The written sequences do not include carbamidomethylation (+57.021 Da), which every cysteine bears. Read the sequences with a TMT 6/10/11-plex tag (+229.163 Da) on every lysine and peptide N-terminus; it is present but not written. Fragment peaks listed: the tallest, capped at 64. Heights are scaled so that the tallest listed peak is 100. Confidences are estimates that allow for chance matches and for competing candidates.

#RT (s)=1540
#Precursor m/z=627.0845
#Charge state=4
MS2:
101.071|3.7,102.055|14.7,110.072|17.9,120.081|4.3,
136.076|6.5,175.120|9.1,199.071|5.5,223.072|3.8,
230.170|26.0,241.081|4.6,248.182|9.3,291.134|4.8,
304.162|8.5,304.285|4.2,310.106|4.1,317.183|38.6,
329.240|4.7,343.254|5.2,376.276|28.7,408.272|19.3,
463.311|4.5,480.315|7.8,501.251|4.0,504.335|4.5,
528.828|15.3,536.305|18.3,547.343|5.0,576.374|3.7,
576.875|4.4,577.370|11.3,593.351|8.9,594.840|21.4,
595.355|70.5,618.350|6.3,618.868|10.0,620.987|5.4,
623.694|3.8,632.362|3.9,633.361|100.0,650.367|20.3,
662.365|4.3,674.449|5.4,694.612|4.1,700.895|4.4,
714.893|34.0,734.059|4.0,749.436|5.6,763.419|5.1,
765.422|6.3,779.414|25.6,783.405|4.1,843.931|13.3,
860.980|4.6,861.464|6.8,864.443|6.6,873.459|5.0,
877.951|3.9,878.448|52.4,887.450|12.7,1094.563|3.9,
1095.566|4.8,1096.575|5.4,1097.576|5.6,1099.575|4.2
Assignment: VKPTGDENEEESVPCK - very high
Mods: only the fixed ones | Chemical formula: C98[13C]12H180N23[15N]3O37S | Theoretical neutral mass: 2504.3037 Da | Precursor mass error: +2.1 ppm | Bonds covered: 11 of 15 | Residues the ladder does not order: K2-D6
Peak assignments: y3 = 633.361, b12-H2O++ = 878.448, y3++ = 317.183, b9++ = 714.893, y1 = 376.276, tag ion = 230.170, b10++ = 779.414, b8++ = 650.367, y2 = 536.305, b6++ = 528.828, imm(E) = 102.055, b11++ = 843.931, b12++ = 887.450, b7++ = 593.351, b1 = 329.240

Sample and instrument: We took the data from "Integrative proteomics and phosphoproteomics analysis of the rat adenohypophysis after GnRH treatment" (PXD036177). The material is from Rattus norvegicus. Recorded for this sample: material: adenohypophysis; multiplexed conditions: negative control and GnRH (gonadorelin) treated. The proteins had been digested by trypsin. Acquisition: HCD on Q Exactive HF.